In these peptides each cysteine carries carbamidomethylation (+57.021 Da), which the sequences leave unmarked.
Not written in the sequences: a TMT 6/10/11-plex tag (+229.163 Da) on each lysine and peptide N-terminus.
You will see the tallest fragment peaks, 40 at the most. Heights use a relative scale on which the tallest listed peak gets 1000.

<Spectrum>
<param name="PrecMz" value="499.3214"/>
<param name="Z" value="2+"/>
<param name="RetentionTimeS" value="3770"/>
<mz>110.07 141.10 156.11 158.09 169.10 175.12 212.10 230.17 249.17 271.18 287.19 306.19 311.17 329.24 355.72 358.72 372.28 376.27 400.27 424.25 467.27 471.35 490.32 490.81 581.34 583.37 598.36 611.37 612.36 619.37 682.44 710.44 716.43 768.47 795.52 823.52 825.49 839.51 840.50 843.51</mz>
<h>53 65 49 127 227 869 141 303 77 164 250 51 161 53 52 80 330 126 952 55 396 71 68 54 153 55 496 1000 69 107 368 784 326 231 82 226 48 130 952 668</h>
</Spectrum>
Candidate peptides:
  GIPNVLR - good, 95%
Modified residues: only the fixed ones
Elemental formula: C42[13C]4H81N12[15N]O11
Precursor error: -0.1 ppm
Backbone bonds with an ion: 5 of 6
Precursor neutral mass: 996.628 Da
Stretches of unproven order: P3-N4
Fragment matches: y1 +R (175.12); y5 (598.36); b1 +G (287.19); b2 +I (400.27); b4 +PN (611.37); b5 +V (710.44); b6 +L (823.52); y1-NH3 (158.09); y2-NH3 (271.18); y5-NH3 (581.34); a2 (372.28); a4 (583.37); a5 (682.44); a6 (795.52); precursor-H2O(2+) (490.32); precursor-NH3(2+) (490.81); internal PN (212.10); internal PNV (311.17); internal IPNV (424.25); cleaved tag (230.17)

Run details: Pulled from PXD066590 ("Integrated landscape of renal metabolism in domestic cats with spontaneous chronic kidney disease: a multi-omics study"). The sample was obtained from Felis catus. Recorded for this sample: material: kidney cortex. Digested with trypsin. Run on Orbitrap Fusion Lumos.